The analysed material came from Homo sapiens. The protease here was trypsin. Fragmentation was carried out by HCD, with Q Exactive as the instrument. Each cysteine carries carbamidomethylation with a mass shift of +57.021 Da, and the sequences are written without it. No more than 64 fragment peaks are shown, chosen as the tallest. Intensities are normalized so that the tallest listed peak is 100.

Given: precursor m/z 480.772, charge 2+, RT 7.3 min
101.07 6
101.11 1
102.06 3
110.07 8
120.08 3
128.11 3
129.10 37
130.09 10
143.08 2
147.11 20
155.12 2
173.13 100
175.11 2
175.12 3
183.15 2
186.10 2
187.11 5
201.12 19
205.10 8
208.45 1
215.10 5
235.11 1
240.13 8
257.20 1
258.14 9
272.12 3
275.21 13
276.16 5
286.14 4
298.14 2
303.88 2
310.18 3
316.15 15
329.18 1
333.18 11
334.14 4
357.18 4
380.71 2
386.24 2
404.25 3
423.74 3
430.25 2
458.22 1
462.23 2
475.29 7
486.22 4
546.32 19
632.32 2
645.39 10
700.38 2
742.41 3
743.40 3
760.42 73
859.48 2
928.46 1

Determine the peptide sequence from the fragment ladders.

For the precursor at m/z 480.772 in charge state 2+, the neutral mass is 959.529 Da.

The y-ion series, read from the C-terminus, with a start of 19.018 (water plus a proton):
y1 147.11: +128.09 = K
y2 275.21: +128.10 = K
y3 404.25: +129.04 = E
y4 475.29: +71.04 = A
y5 546.32: +71.03 = A
y6 645.39: +99.07 = V
y7 760.42: +115.03 = D
y8 859.48: +99.06 = V
Last y -> MH+ (whole peptide): 101.06 = T

b series, reading in from the N-terminus, initial value a proton (1.007):
b2 201.12: +200.11 = maybe L/I + S, or T + V; order not shown
b3 316.15: +115.03 = D

The matching peptide is TVDVAAEKK; 959.529 Da is its calculated mass.

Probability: 99%
Interpreted peaks: 173.13 [a2] | 760.42 [y7] | 129.10 [y1-H2O] | 147.11 [y1] | 546.32 [y5] | 201.12 [b2] | 316.15 [b3] | 275.21 [y2] | 130.09 [y1-NH3] | 645.39 [y6] | 258.14 [int(EK)] | 240.13 [int(EK-H2O)] | 475.29 [y4] | 215.10 [int(VD)] | 187.11 [int(VD-CO)] | 286.14 [int(DVA)] | 357.18 [int(DVAA)] | 404.25 [y3] | 102.06 [Imm-E] | 272.12 [int(AAE)] | 743.40 [y7-NH3] | 742.41 [y7-H2O] | 430.25 [y8^2+] | 859.48 [y8] | 380.71 [y7^2+] | 143.08 [int(AA)] | 298.14 [b3-H2O] | 386.24 [y3-H2O] | 257.20 [y2-H2O] | 101.11 [Imm-K] | 329.18 [int(AEK)]